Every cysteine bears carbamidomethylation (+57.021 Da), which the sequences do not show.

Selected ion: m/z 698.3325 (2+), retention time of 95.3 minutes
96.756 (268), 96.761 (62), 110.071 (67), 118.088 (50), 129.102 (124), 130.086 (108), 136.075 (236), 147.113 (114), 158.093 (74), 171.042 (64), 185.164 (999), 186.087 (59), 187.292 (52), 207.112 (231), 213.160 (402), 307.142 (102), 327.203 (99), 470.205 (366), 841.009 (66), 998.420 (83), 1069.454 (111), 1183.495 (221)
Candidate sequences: {"LVNADNEAVYCK": "high"}
Molecular formula: C59H94N16O21S
Error: +0.3 ppm
Explained intensity: 78%
Backbone bonds with an ion: 6 of 11
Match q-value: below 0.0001
Source protein: Catalase (TRIADDRAFT_63434, B3SC13)
Protein positions: 220-231
Annotated peaks: 147.11 = y1 +K, 307.14 = y2 +C, 470.21 = y3 +Y, 998.42 = y8, 1069.45 = y9 +A, 1183.50 = y10 +N, 213.16 = b2 +LV, 327.20 = b3 +N, 129.10 = y1-H2O, 130.09 = y1-NH3, 185.16 = a2, 158.09 = int(NA-CO), 186.09 = int(NA), 136.08 = Imm-Y

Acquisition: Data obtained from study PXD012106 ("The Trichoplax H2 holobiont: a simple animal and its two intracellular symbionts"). Species sampled: Trichoplax sp. H2. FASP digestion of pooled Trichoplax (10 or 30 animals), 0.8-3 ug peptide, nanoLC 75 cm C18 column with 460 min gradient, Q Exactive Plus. Experimental condition: material: whole animals. Protein cleavage by trypsin. The peptide ions were fragmented by HCD.